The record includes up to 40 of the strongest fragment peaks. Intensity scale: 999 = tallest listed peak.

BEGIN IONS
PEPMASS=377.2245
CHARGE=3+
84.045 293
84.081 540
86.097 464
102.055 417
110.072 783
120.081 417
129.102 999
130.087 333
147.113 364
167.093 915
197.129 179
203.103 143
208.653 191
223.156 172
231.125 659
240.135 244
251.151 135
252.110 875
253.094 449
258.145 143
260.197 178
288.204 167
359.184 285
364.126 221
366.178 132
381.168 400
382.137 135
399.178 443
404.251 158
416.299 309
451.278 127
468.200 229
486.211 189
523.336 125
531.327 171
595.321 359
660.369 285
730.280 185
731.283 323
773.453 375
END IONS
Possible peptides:
1) KEIDLN[+0.9840]IRK, 0.99
Mods: deamidation on N6
Precursor mass error: +1.2 ppm
Share of listed intensity explained: 33%
Backbone bonds with an ion: 4 of 8
Precursor neutral mass: 1128.652 Da
Interpreted peaks:
84.045  E-H2O immonium
84.081  K-NH3 immonium
86.097  L/I immonium
102.055  E immonium
129.102  y1-H2O+
130.087  y1-NH3+
147.113  y1+
208.653  y3++
240.135  b2-H2O+
258.145  b2+
416.299  y3+
531.327  y4+

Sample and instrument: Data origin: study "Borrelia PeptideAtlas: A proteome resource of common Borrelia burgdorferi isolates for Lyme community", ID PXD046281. Material from Borreliella burgdorferi was analysed. Recorded for this sample: run type: fraction series; strain: B31-5A4; extract: total proteome, high pH reversed-phase fractionation; fraction: fraction 8.